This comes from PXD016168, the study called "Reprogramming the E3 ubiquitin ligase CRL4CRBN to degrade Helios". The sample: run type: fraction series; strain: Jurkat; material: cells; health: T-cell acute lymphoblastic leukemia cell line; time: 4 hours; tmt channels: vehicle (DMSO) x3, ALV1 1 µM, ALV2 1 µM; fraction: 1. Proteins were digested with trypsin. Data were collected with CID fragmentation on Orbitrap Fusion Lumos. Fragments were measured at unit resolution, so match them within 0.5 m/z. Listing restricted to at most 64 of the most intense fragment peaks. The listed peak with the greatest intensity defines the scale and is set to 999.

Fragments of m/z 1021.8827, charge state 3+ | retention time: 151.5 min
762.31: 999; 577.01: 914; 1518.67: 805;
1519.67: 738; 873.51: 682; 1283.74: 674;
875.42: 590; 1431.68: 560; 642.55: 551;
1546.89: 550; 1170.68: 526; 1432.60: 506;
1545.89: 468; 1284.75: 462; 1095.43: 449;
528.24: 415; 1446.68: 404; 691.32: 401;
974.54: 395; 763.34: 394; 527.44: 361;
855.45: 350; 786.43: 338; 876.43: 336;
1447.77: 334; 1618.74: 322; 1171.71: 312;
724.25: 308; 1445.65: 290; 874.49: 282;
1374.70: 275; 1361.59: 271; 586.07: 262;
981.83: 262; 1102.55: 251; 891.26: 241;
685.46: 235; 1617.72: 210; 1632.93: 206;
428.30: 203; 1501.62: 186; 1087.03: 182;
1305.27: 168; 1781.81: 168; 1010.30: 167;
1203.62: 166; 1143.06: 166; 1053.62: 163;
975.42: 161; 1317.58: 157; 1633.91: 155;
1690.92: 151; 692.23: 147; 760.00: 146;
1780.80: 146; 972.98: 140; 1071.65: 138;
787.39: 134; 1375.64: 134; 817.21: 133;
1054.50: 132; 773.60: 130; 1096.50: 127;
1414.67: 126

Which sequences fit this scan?
[TMT6plex]-LITGATSPTVLYVSGGNTQVIAYSEHR - 0.99

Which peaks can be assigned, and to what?
428.30: a2; 528.24: y4; 586.07: b10^2; 685.46: b5; 691.32: y5; 692.23: y5+i; 760.00: y14^2; 762.31: y6; 763.34: y6+i; 773.60: b13^2; 786.43: b6; 787.39: b6+i; 817.21: b14^2; 855.45: b7-18; 873.51: b7; 874.49: b7+i; 875.42: y7; 876.43: y7+i; 891.26: y16^2; 972.98: b18-18^2 or b18-17^2; 974.54: y8; 975.42: y8+i; 981.83: b18^2; 1053.62: b9-18; 1054.50: b9-18+i; 1071.65: b9; 1095.43: b20^2; 1102.55: y9; 1170.68: b10; 1171.71: b10+i; 1203.62: y10; 1283.74: b11; 1284.75: b11+i; 1317.58: y11; 1361.59: y26^2; 1374.70: y12; 1375.64: y12+i; 1414.67: y13-17; 1431.68: y13; 1432.60: y13+i; 1445.65: b26^2; 1446.68: b12; 1447.77: b12+i; 1518.67: y14; 1519.67: y14+i; 1545.89: b13; 1546.89: b13+i; 1617.72: y15; 1632.93: b14; 1633.91: b14+i; 1780.80: y16; 1781.81: y16+i

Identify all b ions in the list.
b5, b6, b7, b9, b10, b11, b12, b13, b14, b18, b20 and b26.

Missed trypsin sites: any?
Count: 0.